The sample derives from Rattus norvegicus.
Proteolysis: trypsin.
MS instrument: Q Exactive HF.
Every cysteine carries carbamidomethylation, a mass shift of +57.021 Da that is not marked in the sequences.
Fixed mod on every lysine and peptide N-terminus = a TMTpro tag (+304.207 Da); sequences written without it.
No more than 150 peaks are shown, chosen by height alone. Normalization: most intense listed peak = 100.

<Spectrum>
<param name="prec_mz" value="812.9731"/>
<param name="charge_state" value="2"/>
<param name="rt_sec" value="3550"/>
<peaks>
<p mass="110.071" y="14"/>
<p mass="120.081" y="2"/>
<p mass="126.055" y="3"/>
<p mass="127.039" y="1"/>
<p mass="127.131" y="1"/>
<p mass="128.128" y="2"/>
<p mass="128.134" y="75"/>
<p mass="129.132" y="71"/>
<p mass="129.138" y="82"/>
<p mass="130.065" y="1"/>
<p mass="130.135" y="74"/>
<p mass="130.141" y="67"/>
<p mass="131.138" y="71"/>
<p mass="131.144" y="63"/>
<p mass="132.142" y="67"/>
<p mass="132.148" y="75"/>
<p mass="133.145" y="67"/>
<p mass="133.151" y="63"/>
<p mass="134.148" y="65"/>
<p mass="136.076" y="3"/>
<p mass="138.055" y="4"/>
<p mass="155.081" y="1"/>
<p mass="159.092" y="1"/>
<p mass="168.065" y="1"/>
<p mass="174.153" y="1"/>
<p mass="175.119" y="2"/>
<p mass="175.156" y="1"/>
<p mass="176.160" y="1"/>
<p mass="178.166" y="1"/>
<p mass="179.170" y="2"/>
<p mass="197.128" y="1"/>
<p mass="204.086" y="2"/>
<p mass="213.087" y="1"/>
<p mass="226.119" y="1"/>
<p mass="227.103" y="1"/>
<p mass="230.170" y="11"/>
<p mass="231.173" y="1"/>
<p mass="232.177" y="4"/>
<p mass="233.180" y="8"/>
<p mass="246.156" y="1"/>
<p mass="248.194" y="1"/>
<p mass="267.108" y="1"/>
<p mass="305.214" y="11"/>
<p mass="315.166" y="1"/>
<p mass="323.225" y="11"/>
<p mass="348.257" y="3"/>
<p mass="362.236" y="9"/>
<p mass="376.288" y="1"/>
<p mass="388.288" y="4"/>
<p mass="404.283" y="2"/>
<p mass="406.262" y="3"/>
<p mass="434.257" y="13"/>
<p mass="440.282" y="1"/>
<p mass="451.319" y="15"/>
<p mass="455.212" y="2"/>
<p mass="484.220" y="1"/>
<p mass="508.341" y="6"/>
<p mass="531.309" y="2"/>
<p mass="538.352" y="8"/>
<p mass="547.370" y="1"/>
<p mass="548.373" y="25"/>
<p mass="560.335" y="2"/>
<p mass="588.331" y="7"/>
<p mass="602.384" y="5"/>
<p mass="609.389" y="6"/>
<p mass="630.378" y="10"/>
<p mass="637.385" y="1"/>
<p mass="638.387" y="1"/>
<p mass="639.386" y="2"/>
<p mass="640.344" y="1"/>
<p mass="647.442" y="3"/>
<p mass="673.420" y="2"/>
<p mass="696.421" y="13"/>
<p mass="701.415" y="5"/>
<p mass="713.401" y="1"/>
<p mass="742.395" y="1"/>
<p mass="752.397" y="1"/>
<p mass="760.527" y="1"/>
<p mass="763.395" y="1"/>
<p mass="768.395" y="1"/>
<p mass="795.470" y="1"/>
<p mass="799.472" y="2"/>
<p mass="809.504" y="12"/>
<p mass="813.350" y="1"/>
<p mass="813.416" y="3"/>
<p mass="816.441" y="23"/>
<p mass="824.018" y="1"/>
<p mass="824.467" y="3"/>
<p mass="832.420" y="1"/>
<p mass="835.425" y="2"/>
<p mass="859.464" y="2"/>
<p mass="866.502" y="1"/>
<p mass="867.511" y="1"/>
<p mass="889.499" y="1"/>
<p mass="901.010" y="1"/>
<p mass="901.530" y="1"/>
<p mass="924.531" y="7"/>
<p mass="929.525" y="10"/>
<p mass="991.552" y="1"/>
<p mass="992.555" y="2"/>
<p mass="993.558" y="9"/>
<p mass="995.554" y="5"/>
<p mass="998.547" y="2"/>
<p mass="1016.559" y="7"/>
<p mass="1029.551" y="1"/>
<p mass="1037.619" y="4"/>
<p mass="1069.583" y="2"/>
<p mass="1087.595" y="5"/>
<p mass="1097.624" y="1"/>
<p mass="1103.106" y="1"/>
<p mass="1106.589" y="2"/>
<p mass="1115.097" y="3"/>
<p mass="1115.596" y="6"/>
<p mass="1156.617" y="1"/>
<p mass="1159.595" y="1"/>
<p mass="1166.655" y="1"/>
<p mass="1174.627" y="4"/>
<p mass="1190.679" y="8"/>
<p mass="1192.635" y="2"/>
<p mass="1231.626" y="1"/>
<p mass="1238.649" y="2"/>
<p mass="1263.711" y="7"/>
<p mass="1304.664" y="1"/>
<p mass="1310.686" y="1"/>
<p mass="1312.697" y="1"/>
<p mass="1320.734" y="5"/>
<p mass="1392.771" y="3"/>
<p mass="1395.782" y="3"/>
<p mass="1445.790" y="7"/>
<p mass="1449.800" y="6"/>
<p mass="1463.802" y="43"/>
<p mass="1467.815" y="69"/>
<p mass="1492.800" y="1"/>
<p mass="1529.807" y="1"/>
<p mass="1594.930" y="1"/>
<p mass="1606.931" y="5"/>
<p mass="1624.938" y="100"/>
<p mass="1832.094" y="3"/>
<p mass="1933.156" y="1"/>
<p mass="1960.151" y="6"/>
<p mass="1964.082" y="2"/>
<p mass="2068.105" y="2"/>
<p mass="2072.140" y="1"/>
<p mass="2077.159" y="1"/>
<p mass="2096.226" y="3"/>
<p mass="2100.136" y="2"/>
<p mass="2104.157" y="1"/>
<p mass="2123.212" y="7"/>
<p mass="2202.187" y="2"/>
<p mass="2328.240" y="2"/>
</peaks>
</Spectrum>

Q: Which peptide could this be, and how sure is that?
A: GPELDISASK
Estimated confidence: firm, 99%

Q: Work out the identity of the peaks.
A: precursor (1624.94) | reporter ion (129.14) | reporter ion (128.13) | reporter ion (132.15) | reporter ion (130.14) | reporter ion (129.13) | reporter ion (131.14) | reporter ion (130.14) | reporter ion (132.14) | reporter ion (133.15) | reporter ion (134.15) | reporter ion (133.15) | reporter ion (131.14) | b5 (816.44) | y1 (451.32) | y4 (696.42) | y5 (809.50) | whole tag (305.21) | b6 (929.53) | b1 (362.24) | y2 (538.35) | b3 (588.33) | y9 (1263.71) | y6 (924.53) | b7 (1016.56) | y3 (609.39) | b4 (701.42) | b8 (1087.60) | b9 (1174.63) | y7 (1037.62) | b8-H2O (1069.58) | a3 (560.34) | reporter ion (128.13) | int(PELD) (455.21) | a4 (673.42) | b7-H2O (998.55) | a6 (901.53) | reporter ion (127.13) | y8 (1166.66) | b9-H2O (1156.62)